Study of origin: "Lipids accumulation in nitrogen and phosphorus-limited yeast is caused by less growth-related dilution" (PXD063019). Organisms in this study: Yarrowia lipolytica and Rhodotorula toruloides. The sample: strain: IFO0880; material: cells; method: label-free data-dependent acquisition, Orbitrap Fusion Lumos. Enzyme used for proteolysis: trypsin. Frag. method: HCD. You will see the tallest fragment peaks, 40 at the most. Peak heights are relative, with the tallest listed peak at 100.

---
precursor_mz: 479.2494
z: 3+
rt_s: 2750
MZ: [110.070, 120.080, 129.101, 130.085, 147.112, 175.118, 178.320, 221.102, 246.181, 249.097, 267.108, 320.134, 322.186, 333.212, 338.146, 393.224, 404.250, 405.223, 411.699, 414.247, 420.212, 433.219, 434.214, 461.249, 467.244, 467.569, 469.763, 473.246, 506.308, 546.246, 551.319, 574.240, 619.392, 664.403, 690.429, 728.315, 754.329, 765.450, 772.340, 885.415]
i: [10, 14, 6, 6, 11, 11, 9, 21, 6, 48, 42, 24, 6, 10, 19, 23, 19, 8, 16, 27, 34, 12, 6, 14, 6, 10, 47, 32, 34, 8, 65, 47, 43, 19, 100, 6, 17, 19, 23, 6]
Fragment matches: 147.112 y1 +K | 246.181 y2 +V | 333.212 y3 +S | 404.250 y4 +A | 551.319 y5 +F | 664.403 y6 +I | 765.450 y7 +T | 574.240 b5 | 772.340 b7 +PT | 885.415 b8 +I | 129.101 y1-18 | 130.085 y1-17 | 754.329 b7-18 | 434.214 b8-18^2+ | 546.246 a5 | 473.246 parent-18^3+ | 120.080 imm(F)
Leading candidate: MRDNGPTIFASVK, probability 99%
Modified residues: none
Formula: C62H102N18O19S
Error: -1.8 ppm
Explained intensity: 35%
Backbone bonds with an ion: 8 of 12
Likely also present: EHALFAIR (2+), giving 175.118 y1 | 267.108 b2 | 338.146 b3 | 506.308 y4 | 619.392 y5 | 690.429 y6